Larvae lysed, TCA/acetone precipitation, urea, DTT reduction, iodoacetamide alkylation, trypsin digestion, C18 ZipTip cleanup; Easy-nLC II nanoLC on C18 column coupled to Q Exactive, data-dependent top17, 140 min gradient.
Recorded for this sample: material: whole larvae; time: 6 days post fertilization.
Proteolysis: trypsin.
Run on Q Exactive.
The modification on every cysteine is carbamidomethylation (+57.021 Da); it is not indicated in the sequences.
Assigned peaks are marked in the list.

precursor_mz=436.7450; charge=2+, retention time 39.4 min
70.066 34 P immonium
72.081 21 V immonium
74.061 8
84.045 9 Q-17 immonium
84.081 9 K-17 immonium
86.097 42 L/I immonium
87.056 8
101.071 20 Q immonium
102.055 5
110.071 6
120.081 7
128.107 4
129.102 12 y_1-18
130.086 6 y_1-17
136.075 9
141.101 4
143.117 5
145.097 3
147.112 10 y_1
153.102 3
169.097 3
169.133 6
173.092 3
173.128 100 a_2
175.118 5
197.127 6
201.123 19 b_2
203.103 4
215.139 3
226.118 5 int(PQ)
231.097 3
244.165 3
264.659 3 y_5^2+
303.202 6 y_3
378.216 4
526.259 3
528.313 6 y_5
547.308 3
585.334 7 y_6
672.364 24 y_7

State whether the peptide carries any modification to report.
No, there is none to report.

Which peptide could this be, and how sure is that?
SLSGPQGVK (confident)

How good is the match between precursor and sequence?
Using the theoretical m/z of 436.7454, one obtains an error of -1.0 ppm.